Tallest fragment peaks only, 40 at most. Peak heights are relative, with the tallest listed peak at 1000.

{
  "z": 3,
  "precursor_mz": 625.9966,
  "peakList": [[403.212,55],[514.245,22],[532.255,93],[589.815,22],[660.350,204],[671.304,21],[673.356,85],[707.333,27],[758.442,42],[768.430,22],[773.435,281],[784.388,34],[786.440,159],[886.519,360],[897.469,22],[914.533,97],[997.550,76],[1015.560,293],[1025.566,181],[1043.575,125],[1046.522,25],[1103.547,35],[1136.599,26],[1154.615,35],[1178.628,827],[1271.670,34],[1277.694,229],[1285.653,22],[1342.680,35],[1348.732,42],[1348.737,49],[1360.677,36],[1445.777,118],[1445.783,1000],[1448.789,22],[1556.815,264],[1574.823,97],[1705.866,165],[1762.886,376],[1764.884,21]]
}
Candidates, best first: {"LGMEPAVYELLKEPMR": "very strong, 99%"}
Modifications: none
Monoisotopic mass: 1874.9634 Da
Cleavages seen: 13 of 15
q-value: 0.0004
Precursor neutral mass: 1874.968 Da
Assigned peaks: 403.212 y3 +PMR; 532.255 y4 +E; 660.350 y5 +K; 773.435 y6 +L; 886.519 y7 +L; 1015.560 y8 +E; 1178.628 y9 +Y; 589.815 y9 2+; 1277.694 y10 +V; 1348.732 y11 +A; 1445.783 y12 +P; 1574.823 y13 +E; 1705.866 y14 +M; 1762.886 y15 +G; 1103.547 b10; 514.245 y4-H2O; 997.550 y8-H2O; 1556.815 y13-H2O; 673.356 internal PAVYEL

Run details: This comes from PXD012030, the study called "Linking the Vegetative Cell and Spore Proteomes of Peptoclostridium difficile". The specimen is from Clostridioides difficile 630. Bead-beating lysis, reduction/alkylation, Lys-C/trypsin digestion, C18 desalting, ZIC-HILIC fractionation into 10 fractions; nanoLC C18 (120 min gradient) on Apex Ultra 7 T FT-ICR, data-dependent MS/MS; 15N metabolic labelling of vegetative cells. Sample conditions: strain: 630; method: 15N metabolic labelling; ZIC-HILIC fractionation; nanoLC FT-ICR MS/MS. Proteolysis: trypsin.